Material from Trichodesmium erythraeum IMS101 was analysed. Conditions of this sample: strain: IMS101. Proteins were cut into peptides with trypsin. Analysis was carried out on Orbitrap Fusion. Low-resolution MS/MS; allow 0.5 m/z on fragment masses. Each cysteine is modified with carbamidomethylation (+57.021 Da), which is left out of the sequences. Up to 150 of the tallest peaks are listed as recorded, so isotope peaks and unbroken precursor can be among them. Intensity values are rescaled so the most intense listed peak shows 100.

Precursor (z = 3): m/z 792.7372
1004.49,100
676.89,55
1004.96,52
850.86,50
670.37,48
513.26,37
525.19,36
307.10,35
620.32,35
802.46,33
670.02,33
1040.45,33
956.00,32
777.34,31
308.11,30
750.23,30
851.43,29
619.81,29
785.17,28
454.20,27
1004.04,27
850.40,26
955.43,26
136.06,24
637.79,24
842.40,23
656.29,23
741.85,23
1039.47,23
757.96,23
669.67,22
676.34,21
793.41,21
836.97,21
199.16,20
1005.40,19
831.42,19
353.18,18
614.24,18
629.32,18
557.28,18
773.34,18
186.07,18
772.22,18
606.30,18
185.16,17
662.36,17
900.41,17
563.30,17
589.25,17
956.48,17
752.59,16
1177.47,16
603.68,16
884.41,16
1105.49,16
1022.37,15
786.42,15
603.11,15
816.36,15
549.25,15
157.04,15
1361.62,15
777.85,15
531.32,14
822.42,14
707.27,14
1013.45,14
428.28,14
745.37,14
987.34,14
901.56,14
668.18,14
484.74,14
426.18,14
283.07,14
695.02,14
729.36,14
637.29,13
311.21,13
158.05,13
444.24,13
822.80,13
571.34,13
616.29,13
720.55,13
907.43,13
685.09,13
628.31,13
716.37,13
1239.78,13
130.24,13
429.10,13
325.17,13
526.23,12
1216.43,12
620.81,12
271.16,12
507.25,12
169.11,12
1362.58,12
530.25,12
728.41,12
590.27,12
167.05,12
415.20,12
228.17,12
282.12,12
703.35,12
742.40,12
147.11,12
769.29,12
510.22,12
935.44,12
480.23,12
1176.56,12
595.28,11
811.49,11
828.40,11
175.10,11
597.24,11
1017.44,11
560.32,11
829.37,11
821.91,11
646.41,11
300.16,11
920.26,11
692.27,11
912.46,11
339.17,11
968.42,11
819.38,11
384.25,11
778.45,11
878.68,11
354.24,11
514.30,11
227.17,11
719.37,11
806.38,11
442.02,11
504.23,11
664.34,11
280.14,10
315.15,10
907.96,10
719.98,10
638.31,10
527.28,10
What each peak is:
| m/z | ion |
|---|---|
| 147.11 | y1 |
| 186.07 | b2 |
| 283.07 | b3 |
| 307.10 | y2 |
| 454.20 | y3 |
| 525.19 | y4 |
| 526.23 | y4 isotope |
| 656.29 | y5 |
| 716.37 | b8-18 |
| 769.29 | y6 |
| 773.34 | y14^2+ |
| 821.91 | y15^2+ |
| 831.42 | b9 |
| 850.86 | y16^2+ |
| 955.43 | y18^2+ |
| 1004.49 | y19^2+ |
| 1039.47 | y9 |
| 1176.56 | y10 |
| 1361.62 | y12 |
| 1362.58 | y12 isotope |
Match: ANPSPPIGPALGQHGVNIMAFCK (0.99)
Mods: only the fixed ones
Mass error: +0.8 ppm
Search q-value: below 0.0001
Protein match: Large ribosomal subunit protein uL11 (rplK, Q119S6)
Neutral mass: 2375.190 Da